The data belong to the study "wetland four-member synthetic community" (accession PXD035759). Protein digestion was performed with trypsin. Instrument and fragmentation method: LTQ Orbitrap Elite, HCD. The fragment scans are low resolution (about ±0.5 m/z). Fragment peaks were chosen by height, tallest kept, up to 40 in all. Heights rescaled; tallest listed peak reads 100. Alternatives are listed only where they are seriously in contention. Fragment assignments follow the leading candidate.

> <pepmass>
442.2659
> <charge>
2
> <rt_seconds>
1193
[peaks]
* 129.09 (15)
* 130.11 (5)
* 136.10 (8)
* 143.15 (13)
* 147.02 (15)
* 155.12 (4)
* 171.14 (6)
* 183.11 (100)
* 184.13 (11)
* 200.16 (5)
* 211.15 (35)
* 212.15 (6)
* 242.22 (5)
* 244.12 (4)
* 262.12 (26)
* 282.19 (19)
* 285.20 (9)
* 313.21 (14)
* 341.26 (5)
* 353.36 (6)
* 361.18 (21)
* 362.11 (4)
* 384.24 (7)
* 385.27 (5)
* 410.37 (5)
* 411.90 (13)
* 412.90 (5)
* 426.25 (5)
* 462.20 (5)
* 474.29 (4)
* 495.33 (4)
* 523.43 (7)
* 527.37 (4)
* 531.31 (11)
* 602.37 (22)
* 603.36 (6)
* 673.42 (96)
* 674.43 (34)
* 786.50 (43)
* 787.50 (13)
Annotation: a2 183.11; y7 673.42; y8 786.50; b2 211.15; y7+i 674.43; y2 262.12; y6 602.37; y3 361.18; b3 282.19; y1 147.02; y1-H2O 129.09; y8+i 787.50; y5 531.31; b6 523.43; y6+i 603.36; b4 353.36; b5 410.37; y3+i 362.11; y2-H2O 244.12; a6 495.33; y4 474.29
Ranked matches:
1) PLAAGLVDK - 0.99
PTMs: none | Elemental formula: C40H70N10O12 | Backbone bonds with an ion: 8 of 8 | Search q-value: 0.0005 | Termini: one end was not made by the enzyme